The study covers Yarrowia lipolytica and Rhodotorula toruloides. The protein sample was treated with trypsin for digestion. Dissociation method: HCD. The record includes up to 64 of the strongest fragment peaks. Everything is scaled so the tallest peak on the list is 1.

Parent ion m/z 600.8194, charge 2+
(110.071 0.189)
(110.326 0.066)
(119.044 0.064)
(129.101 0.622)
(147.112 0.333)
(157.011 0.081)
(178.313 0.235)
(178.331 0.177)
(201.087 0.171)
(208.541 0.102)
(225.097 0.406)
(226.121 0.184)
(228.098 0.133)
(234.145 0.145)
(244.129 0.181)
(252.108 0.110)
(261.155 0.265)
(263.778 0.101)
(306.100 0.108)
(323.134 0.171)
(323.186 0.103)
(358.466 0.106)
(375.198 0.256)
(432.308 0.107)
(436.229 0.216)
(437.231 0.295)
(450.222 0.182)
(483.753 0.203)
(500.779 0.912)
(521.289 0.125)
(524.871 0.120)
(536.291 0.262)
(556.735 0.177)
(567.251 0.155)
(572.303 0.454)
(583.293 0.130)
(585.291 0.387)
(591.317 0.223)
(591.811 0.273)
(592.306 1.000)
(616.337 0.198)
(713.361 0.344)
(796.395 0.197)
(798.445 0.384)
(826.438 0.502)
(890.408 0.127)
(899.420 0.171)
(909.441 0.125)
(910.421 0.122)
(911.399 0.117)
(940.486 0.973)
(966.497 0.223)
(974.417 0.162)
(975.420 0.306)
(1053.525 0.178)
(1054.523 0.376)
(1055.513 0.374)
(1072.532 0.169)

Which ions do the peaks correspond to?
y1 +K 147.11
y2 +N 261.16
y3 +N 375.20
y5 +QI 616.34
y8^2 +LRD 500.78
b2 +AE 201.09
b5 +LRD 585.29
b6 +Q 713.36
b7 +I 826.44
b8 +N 940.49
b9 +N 1054.52
y1-H2O 129.10
y2-NH3 244.13
a7 798.45
precursor-H2O^2 591.81
precursor-NH3^2 592.31

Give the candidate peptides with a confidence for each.
AELRDQINNK
Match confidence: very strong

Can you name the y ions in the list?
y1, y2, y3, y5 and y8.

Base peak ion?
The peak at m/z 592.306 comes from precursor-NH3^2, that is, the whole peptide after loss of ammonia.